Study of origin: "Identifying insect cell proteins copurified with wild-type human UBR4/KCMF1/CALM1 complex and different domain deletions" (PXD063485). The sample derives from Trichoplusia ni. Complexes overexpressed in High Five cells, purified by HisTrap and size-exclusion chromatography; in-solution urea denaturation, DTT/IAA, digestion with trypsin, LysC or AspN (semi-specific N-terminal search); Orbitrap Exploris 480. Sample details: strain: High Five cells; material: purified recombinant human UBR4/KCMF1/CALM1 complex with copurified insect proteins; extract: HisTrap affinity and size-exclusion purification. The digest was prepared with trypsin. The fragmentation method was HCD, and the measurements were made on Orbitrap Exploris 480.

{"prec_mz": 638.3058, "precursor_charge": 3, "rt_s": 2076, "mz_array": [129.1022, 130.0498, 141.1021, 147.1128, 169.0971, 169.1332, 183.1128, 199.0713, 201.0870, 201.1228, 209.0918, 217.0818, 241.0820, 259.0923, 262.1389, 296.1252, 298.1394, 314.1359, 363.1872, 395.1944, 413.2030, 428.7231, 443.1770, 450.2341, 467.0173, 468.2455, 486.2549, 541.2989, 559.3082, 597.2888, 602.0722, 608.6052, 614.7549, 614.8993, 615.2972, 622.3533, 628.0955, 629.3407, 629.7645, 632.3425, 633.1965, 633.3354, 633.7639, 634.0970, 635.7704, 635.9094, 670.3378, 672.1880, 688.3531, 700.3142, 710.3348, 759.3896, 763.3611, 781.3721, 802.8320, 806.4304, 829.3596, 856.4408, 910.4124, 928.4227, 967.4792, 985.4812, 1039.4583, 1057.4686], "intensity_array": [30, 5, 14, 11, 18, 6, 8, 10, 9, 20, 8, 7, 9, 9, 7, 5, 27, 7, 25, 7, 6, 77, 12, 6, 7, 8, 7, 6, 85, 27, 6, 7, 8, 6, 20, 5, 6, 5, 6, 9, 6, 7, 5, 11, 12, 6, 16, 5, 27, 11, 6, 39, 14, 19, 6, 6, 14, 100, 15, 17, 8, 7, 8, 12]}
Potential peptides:
- EVKEEPSEEPAEPVSEK | confident, 99%
Chemical formula: C81H129N19O34
Calculated mass: 1911.8949 Da
Intensity explained: 77%
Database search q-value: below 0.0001
From protein: Nucleolar protein 58 (LOC113501219, A0A7E5WD37)
Residues whose order the peaks leave open: E1-E4, P6-E8, P13-V14, S15-E16
Assignments: 129.1022 is y1-H2O | 141.1021 is int(PA-CO) | 147.1128 is y1 | 169.0971 is int(PA) | 199.0713 is int(SE-H2O) | 201.0870 is int(AE) | 201.1228 is a2 | 217.0818 is int(SE) | 241.0820 is int(EE-H2O) | 259.0923 is int(EE) | 296.1252 is int(EPS-H2O) | 298.1394 is int(EPA) | 314.1359 is int(EPS) | 363.1872 is y3 | 395.1944 is int(PAEP) | 413.2030 is int(EPVS) | 428.7231 is y8^2 | 443.1770 is int(EEPS) | 468.2455 is b4-H2O | 486.2549 is b4 | 541.2989 is y5-H2O | 559.3082 is y5 | 597.2888 is b5-H2O | 615.2972 is b5 | 670.3378 is y6-H2O | 688.3531 is y6 | 759.3896 is y7 | 781.3721 is b7-H2O | 856.4408 is y8 | 910.4124 is b8-H2O | 928.4227 is b8 | 967.4792 is y9-H2O | 985.4812 is y9 | 1039.4583 is b9-H2O | 1057.4686 is b9